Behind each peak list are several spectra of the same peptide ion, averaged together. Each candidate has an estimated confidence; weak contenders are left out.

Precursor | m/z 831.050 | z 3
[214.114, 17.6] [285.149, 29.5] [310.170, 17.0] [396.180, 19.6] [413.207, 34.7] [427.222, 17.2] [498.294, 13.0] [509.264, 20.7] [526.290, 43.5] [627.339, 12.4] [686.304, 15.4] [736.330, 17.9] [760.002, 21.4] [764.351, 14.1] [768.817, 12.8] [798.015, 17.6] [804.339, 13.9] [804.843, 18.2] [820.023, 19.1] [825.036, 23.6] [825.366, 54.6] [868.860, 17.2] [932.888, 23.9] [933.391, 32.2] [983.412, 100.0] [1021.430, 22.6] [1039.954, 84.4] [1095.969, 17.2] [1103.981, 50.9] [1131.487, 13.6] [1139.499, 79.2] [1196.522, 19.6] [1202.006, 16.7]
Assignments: b2 = 214.114, b3 = 285.149, y2 = 310.170, b4-NH3 = 396.180, b4 = 413.207, int(NAQL) = 427.222, a5 = 498.294, b5-NH3 = 509.264, b5 = 526.290, b6 = 627.339, y5 = 686.304, y18^3 = 736.330, y19^3 = 760.002, b14^2 = 764.351, y12^2 = 768.817, y20^3 = 798.015, y13^2 = 804.339, y13^2 13C = 804.843, prec-H2O^3 = 825.036, prec-NH3^3 = 825.366, y14^2 = 868.860, y15^2 = 932.888, y15^2 13C = 933.391, y16^2 = 983.412, y8 = 1021.430, y17^2 = 1039.954, y18^2 = 1103.981, y19^2 = 1139.499, y20^2 = 1196.522
Proposed peptide: VNAQLTQEAHYSQGMFNFDYK
Confidence in the match: 99%
Competing matches: none
Modified residues: none | Formula: C111H159N29O35S | Calculated mass: 2490.1274 Da | Explained intensity: 93%

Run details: The biological source of the sample is Zea mays. The experiment used CID for fragmentation.